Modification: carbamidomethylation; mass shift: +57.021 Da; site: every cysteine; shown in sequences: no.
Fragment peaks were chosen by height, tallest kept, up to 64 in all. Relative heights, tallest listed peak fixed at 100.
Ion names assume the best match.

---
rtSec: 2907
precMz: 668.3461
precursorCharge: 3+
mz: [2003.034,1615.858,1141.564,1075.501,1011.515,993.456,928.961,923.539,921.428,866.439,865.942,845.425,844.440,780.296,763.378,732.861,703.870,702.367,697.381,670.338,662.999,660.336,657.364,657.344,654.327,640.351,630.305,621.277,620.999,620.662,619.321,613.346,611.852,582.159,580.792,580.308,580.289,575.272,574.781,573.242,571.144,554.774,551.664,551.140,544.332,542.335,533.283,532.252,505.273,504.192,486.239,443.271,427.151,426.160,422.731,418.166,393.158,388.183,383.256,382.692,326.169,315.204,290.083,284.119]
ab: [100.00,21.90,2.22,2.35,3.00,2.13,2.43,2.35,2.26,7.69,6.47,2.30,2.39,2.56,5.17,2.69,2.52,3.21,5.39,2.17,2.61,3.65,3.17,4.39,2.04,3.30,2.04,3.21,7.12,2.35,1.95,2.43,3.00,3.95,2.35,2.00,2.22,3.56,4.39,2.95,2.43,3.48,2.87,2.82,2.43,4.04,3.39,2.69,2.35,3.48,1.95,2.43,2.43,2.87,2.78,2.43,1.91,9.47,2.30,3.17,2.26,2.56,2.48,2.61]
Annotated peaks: 315.204 (y3+), 542.335 (y5+), 657.364 (y6+), 580.289 (y10++), 1615.858 (y14+), 865.942 (y15++), 388.183 (b4+), 697.381 (b7+), 844.440 (b8+), 422.731 (b8++), 928.961 (b17++), 1011.515 (y9-NH3+), 1141.564 (y10-H2O+), 580.308 (b6-H2O+), 2003.034 (prec+), 326.169 (int DPL), 393.158 (int FMN), 702.367 (int PLVFMN), 580.792 (y10++ iso1), 866.439 (y15++ iso1)
Peptide candidates:
1) SGKDPLVFMNEKDVQPAK (prob. 0.90)
Formula: C88H143N23O28S; Precursor error: -1.4 ppm; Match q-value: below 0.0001; Protein: Uncharacterized protein (SAMN05444388_101456, A0A1M5GKI6); Residues: 200-217; Measured neutral mass: 2002.016 Da

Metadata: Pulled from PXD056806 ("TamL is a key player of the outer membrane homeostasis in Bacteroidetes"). Organism of origin: Flavobacterium johnsoniae. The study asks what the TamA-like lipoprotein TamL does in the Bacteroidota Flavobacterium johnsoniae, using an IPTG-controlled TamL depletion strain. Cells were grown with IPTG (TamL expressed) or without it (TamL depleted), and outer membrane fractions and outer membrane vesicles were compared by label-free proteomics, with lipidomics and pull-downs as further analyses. Experimental condition: medium: CYE medium. Protease: trypsin. Tandem mass spectra were obtained on timsTOF Pro.